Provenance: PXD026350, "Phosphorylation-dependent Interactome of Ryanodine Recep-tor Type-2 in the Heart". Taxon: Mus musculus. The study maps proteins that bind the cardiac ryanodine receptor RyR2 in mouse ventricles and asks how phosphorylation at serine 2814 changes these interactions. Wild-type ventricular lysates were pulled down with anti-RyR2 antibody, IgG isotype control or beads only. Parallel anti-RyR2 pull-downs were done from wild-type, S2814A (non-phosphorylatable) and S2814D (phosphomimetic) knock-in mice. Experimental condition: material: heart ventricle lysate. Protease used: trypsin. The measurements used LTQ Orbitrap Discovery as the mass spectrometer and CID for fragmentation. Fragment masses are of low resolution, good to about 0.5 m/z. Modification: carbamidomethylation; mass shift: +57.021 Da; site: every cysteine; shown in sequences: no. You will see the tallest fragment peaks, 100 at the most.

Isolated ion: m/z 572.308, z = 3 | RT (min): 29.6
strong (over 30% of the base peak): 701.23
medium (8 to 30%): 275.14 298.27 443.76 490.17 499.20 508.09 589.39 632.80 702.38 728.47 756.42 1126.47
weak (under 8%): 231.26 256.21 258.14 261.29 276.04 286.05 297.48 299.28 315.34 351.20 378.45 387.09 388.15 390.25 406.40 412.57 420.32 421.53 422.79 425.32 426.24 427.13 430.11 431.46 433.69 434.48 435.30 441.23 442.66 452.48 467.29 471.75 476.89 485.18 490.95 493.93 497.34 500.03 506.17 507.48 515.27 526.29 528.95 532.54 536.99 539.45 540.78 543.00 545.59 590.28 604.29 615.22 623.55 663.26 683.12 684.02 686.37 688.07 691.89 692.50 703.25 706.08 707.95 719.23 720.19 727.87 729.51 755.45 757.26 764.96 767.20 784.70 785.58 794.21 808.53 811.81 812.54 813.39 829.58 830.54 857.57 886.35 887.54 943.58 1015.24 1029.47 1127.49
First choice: WKHHPSIQPTLEGGK (confidence 99%)
PTMs: none
Elemental formula: C78H119N23O21
Calculated mass: 1713.8951 Da
Share of listed intensity explained: 41%
Bonds covered: 8 of 14
Species: Mus musculus
Order not shown by the fragments: W1-K2, S6-I7, P9-L11, G13-K15
Marked peaks: y3 = 261.29, b2-NH3 = 298.27, b2 = 315.34, y4 = 390.25, b7(2+) = 443.76, b8(2+) = 508.09, b4 = 589.39, b4 13C = 590.28, y12(2+) = 632.80, b5 = 686.37, y13(2+) = 701.23, b13(2+) or b6-NH3 = 756.42, y8 = 829.58, y8 13C = 830.54, y11 = 1126.47, y11 13C = 1127.49